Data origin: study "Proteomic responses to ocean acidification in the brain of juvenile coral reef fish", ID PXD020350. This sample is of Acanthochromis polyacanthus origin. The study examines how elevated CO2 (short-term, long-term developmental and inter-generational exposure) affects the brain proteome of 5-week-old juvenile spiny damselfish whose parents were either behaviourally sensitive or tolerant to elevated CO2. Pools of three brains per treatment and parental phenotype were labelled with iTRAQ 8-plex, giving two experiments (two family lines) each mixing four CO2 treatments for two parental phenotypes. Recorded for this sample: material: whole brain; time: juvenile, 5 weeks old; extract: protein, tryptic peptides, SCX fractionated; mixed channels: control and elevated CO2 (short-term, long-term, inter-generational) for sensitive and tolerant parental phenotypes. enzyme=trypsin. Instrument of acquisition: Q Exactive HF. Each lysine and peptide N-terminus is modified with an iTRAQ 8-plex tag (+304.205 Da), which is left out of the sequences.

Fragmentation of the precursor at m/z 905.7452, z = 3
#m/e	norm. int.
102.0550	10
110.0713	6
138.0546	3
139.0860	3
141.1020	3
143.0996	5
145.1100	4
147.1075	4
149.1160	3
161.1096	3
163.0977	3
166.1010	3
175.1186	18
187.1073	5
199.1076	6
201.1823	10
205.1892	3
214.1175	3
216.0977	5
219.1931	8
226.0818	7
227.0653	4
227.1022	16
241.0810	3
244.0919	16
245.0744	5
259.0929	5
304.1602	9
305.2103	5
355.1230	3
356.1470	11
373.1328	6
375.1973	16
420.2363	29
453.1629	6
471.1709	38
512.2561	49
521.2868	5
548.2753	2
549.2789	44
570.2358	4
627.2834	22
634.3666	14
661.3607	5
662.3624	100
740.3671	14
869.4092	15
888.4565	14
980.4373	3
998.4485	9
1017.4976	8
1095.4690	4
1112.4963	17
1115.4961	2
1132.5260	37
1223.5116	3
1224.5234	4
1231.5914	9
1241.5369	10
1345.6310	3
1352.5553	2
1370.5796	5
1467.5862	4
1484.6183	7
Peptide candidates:
1. DELPEEDVNEENEEIDHAER	firm
PTMs: only the fixed ones; Mass error: +1.5 ppm; Backbone bonds with an ion: 18 of 19; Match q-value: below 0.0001; Neutral mass: 2714.214 Da
Marked peaks: imm(E) = 102.0550, imm(H) = 110.0713, y1 = 175.1186, PE-CO internal = 199.1076, VN internal = 214.1175, NE-CO internal = 216.0977, NE-H2O internal = 226.0818, ED-H2O internal = 227.0653, PE internal = 227.1022, EE-H2O internal = 241.0810, NE internal = 244.0919, ED internal = 245.0744, EE internal = 259.0929, y2 = 304.1602, whole tag = 305.2103, NEE-H2O internal = 355.1230, NEE internal = 373.1328, y3 = 375.1973, b1 = 420.2363, PEED internal = 471.1709, y4 = 512.2561, a2 = 521.2868, b2 = 549.2789, PEEDV internal = 570.2358, y5 = 627.2834, a3 = 634.3666, b3 = 662.3624, y6 = 740.3671, y7 = 869.4092, b5 = 888.4565, y8-H2O = 980.4373, y8 = 998.4485, b6 = 1017.4976, y9-NH3 = 1095.4690, y9 = 1112.4963, b7 = 1132.5260, y10-H2O = 1223.5116, y10-NH3 = 1224.5234, b8 = 1231.5914, y10 = 1241.5369, b9 = 1345.6310, y11-H2O = 1352.5553, y11 = 1370.5796, y12-NH3 = 1467.5862, y12 = 1484.6183